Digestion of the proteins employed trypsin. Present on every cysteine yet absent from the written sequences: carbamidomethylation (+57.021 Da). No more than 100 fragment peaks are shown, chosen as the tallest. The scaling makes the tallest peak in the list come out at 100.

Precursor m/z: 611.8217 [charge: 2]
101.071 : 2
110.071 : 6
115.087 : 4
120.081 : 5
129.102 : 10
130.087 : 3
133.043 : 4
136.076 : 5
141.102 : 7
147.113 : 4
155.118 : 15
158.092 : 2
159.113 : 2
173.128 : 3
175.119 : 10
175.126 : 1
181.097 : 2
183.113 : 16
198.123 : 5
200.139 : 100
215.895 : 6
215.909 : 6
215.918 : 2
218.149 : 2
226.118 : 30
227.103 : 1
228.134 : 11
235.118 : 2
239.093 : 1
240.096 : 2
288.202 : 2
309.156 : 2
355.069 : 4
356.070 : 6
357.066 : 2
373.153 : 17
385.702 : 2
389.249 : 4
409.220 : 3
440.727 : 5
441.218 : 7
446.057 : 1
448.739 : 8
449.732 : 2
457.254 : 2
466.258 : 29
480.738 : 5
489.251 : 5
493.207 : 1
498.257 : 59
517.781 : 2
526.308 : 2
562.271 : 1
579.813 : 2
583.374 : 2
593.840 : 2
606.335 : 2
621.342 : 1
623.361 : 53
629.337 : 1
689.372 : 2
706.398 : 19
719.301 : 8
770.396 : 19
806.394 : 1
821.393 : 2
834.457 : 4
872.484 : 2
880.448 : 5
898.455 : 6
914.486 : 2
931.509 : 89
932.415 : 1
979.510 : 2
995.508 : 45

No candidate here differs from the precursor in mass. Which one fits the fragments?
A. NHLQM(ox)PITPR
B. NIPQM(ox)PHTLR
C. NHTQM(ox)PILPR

The answer is B.

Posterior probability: 0.99
Identified fragments: 101.07 -> imm Q | 110.07 -> imm H | 158.09 -> y1-NH3 | 175.12 -> y1 | 198.12 -> internal PQ-CO | 200.14 -> a2 | 226.12 -> internal PQ | 228.13 -> b2 | 235.12 -> internal PH | 288.20 -> y2 | 373.15 -> internal PQM(ox) | 385.70 -> y6^2+ | 389.25 -> y3 | 440.73 -> y7-H2O^2+ | 441.22 -> y7-NH3^2+ | 449.73 -> y7^2+ | 466.26 -> y8-CH4SO^2+ | 489.25 -> y8-H2O^2+ | 498.26 -> y8^2+ | 526.31 -> y4 | 606.34 -> y5-NH3 | 623.36 -> y5 | 706.40 -> y6-CH4SO | 770.40 -> y6 | 834.46 -> y7-CH4SO | 880.45 -> y7-H2O | 898.46 -> y7 | 931.51 -> y8-CH4SO | 995.51 -> y8